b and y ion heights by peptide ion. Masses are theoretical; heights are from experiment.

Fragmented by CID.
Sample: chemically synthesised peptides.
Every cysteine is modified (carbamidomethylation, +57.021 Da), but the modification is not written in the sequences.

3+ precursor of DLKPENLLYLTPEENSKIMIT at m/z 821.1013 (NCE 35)
(364.190 : 1) y3
(477.274 : 1) y4
(543.795 : 3) b9^2
(581.295 : 6) y10^2
(600.337 : 5) b10^2
(631.818 : 3) y11^2
(650.861 : 10) b11^2
(763.909 : 3) b13^2
(769.892 : 3) y13^2
(806.444 : 2) y7
(810.436 : 1) b7
(885.451 : 1) b15^2
(923.520 : 2) b8
(928.967 : 1) b16^2
(935.487 : 2) y8
(993.015 : 19) b17^2
(1049.557 : 50) b18^2
(1053.045 : 1) y18^2
(1086.583 : 4) b9
(1115.077 : 100) b19^2
(1117.093 : 13) y19^2
(1161.582 : 7) y10
(1171.619 : 6) b20^2
(1199.667 : 2) b10
(1262.630 : 1) y11
(1300.715 : 4) b11

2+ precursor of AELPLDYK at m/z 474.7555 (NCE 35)
(201.087 : 53) b2
(269.647 : 3) y4^2
(310.176 : 21) y2
(314.171 : 37) b3
(318.174 : 2) y5^2
(374.716 : 18) y6^2
(411.224 : 1) b4
(425.203 : 4) y3
(439.237 : 4) y7^2
(524.308 : 1) b5
(538.287 : 1) y4
(635.340 : 100) y5
(639.335 : 16) b6
(748.424 : 75) y6

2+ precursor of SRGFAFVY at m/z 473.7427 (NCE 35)
(182.081 : 42) y1
(281.150 : 12) y2
(333.672 : 2) b6^2
(383.206 : 39) b7^2
(428.218 : 3) y3
(448.230 : 2) b4
(519.267 : 4) b5
(666.336 : 23) b6
(765.404 : 100) b7

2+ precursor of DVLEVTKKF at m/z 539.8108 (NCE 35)
(166.086 : 5) y1
(215.103 : 41) b2
(294.181 : 20) y2
(311.700 : 2) y5^2
(328.187 : 16) b3
(376.221 : 3) y6^2
(422.276 : 10) y3
(432.763 : 100) y7^2
(457.229 : 37) b4
(482.297 : 24) y8^2
(523.324 : 29) y4
(556.298 : 10) b5
(622.392 : 44) y5
(657.345 : 11) b6
(751.435 : 48) y6
(785.440 : 4) b7
(864.519 : 39) y7
(913.535 : 17) b8

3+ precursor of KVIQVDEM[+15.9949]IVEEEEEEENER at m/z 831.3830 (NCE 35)
(304.162 : 13) y2
(341.255 : 7) b3
(342.208 : 2) b6^2
(403.170 : 2) y6^2
(418.204 : 39) y3
(467.691 : 2) y7^2
(469.313 : 6) b4
(480.247 : 2) b8^2
(532.212 : 2) y8^2
(536.789 : 18) b9^2
(547.247 : 57) y4
(568.382 : 19) b5
(586.323 : 18) b10^2
(596.734 : 6) y9^2
(650.844 : 15) b11^2
(661.255 : 10) y10^2
(676.290 : 61) y5
(683.409 : 9) b6
(710.789 : 10) y11^2
(715.366 : 51) b12^2
(767.331 : 44) y12^2
(779.887 : 83) b13^2
(805.332 : 66) y6
(812.451 : 12) b7
(840.849 : 1) y13^2
(844.408 : 23) b14^2
(905.370 : 3) y14^2
(908.930 : 88) b15^2
(934.375 : 49) y7
(959.487 : 21) b8
(962.884 : 5) y15^2
(973.451 : 87) b16^2
(1012.418 : 6) y16^2
(1037.972 : 100) b17^2
(1063.417 : 23) y8
(1072.571 : 25) b9
(1076.447 : 8) y17^2
(1094.994 : 55) b18^2
(1132.989 : 3) y18^2
(1159.515 : 55) b19^2
(1171.639 : 31) b10
(1182.523 : 3) y19^2
(1192.460 : 20) y9
(1300.682 : 17) b11
(1321.503 : 17) y10
(1420.571 : 3) y11
(1429.724 : 6) b12
(1558.767 : 3) b13

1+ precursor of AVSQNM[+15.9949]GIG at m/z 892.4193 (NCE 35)
(393.180 : 2) y4
(500.246 : 5) b5
(507.223 : 13) y5
(635.282 : 7) y6
(647.282 : 36) b6
(704.303 : 10) b7
(722.314 : 56) y7
(817.387 : 100) b8

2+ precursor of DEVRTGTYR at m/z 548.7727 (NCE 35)
(175.119 : 4) y1
(245.077 : 4) b2
(426.738 : 100) y7^2
(439.230 : 2) y3
(491.259 : 66) y8^2
(496.251 : 5) y4
(500.246 : 4) b4
(597.299 : 8) y5
(759.363 : 2) b7
(922.427 : 5) b8

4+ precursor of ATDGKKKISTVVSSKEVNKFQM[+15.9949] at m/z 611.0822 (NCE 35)
(201.115 : 3) b6^3
(281.508 : 2) b8^3
(285.141 : 3) y4^2
(288.119 : 2) b3
(294.112 : 3) y2
(301.169 : 2) b6^2
(342.163 : 2) y5^2
(345.140 : 3) b4
(365.216 : 12) b7^2
(377.224 : 3) b11^3
(391.697 : 2) y6^2
(405.201 : 1) y10^3
(421.758 : 23) b8^2
(438.224 : 4) y11^3
(439.258 : 3) b13^3
(441.180 : 6) y3
(456.218 : 11) y7^2
(465.274 : 12) b9^2
(468.268 : 3) b14^3
(471.247 : 6) y12^3
(473.235 : 6) b5
(504.929 : 7) y13^3
(510.967 : 8) b15^3
(515.798 : 21) b10^2
(520.266 : 9) y8^2
(533.940 : 10) y14^3
(553.981 : 24) b16^3
(563.782 : 20) y9^2
(565.332 : 64) b11^2
(569.275 : 13) y4
(571.634 : 21) y15^3
(587.004 : 40) b17^3
(601.330 : 15) b6
(614.867 : 9) b12^2
(625.018 : 8) b18^3
(656.832 : 82) y11^2
(658.383 : 39) b13^2
(667.716 : 13) b19^3
(683.318 : 39) y5
(699.729 : 19) y18^3
(701.899 : 33) b14^2
(706.366 : 24) y12^2
(716.739 : 18) b20^3
(718.737 : 37) y19^3
(729.425 : 16) b7
(756.890 : 100) y13^2
(759.425 : 31) b21^3
(765.946 : 37) b15^2
(782.387 : 31) y6
(790.761 : 19) y21^3
(800.406 : 57) y14^2
(830.467 : 8) b16^2
(842.509 : 7) b8
(856.948 : 19) y15^2
(880.002 : 1) b17^2
(911.429 : 21) y7
(920.995 : 5) y16^2
(929.541 : 7) b9
(937.023 : 2) b18^2
(985.043 : 1) y17^2
(1001.071 : 2) b19^2
(1030.589 : 1) b10
(1039.524 : 2) y8
(1049.090 : 4) y18^2

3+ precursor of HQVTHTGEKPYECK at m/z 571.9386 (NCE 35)
(233.624 : 3) b4^2
(266.125 : 24) b2
(307.143 : 74) y2
(365.193 : 11) b3
(412.702 : 5) y6^2
(436.186 : 5) y3
(445.709 : 13) b8^2
(466.241 : 3) b4
(477.223 : 11) y7^2
(505.734 : 5) y8^2
(509.757 : 58) b9^2
(556.258 : 32) y9^2
(558.283 : 5) b10^2
(599.249 : 5) y4
(603.300 : 21) b5
(624.788 : 11) y10^2
(639.815 : 8) b11^2
(675.311 : 21) y11^2
(696.302 : 74) y5
(704.347 : 63) b6
(724.846 : 100) y12^2
(761.369 : 5) b7
(784.352 : 18) b13^2
(788.875 : 45) y13^2
(824.397 : 5) y6
(890.411 : 8) b8
(953.440 : 3) y7
(1010.461 : 5) y8
(1111.509 : 5) y9

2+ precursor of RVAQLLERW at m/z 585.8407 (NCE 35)
(205.097 : 24) y1
(228.140 : 4) b4^2
(256.177 : 2) b2
(284.682 : 4) b5^2
(302.166 : 8) y4^2
(327.214 : 6) b3
(341.224 : 12) b6^2
(358.708 : 24) y5^2
(361.198 : 41) y2
(405.745 : 2) b7^2
(455.272 : 33) b4
(458.256 : 4) y7^2
(483.796 : 80) b8^2
(490.241 : 8) y3
(507.790 : 8) y8^2
(568.357 : 100) b5
(603.325 : 6) y4
(681.441 : 35) b6
(716.409 : 6) y5
(810.483 : 67) b7
(844.468 : 4) y6
(915.505 : 16) y7
(966.584 : 12) b8
(1014.573 : 16) y8

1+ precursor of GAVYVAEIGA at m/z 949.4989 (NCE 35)
(490.266 : 3) b5
(561.303 : 3) b6
(690.346 : 19) b7
(722.372 : 1) y7
(803.430 : 100) b8
(860.451 : 33) b9

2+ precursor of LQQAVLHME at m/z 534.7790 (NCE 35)
(242.150 : 33) b2
(279.101 : 6) y2
(314.660 : 2) y5^2
(350.178 : 2) y6^2
(370.208 : 10) b3
(395.732 : 4) b7^2
(414.208 : 4) y7^2
(416.160 : 20) y3
(441.246 : 11) b4
(461.252 : 10) b8^2
(478.237 : 17) y8^2
(529.244 : 8) y4
(540.314 : 3) b5
(628.312 : 19) y5
(653.398 : 12) b6
(699.349 : 32) y6
(790.457 : 10) b7
(827.408 : 100) y7
(921.497 : 7) b8

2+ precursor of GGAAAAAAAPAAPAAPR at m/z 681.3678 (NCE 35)
(272.172 : 3) y2
(328.162 : 1) b5
(343.209 : 1) y3
(399.199 : 4) b6
(470.236 : 8) b7
(511.299 : 22) y5
(541.273 : 18) b8
(582.336 : 3) y6
(612.310 : 74) b9
(624.346 : 2) y15^2
(653.373 : 2) y7
(750.426 : 100) y8
(780.400 : 3) b11
(821.463 : 27) y9
(851.437 : 19) b12
(892.500 : 16) y10
(963.537 : 7) y11
(1019.527 : 2) b14
(1034.574 : 3) y12
(1090.564 : 7) b15

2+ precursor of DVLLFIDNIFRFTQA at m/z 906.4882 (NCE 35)
(319.161 : 4) y3
(328.187 : 3) b3
(441.271 : 7) b4
(466.230 : 24) y4
(588.339 : 8) b5
(622.331 : 37) y5
(673.877 : 78) b11^2
(686.356 : 1) y11^2
(701.423 : 9) b6
(742.898 : 3) y12^2
(747.411 : 26) b12^2
(769.399 : 25) y6
(797.935 : 97) b13^2
(799.440 : 12) y13^2
(816.450 : 7) b7
(861.964 : 71) b14^2
(882.483 : 3) y7
(930.493 : 3) b8
(996.526 : 4) y8
(1043.577 : 27) b9
(1111.553 : 9) y9
(1190.646 : 29) b10
(1224.637 : 7) y10
(1346.747 : 100) b11
(1371.706 : 7) y11
(1484.790 : 1) y12
(1493.815 : 25) b12
(1594.863 : 54) b13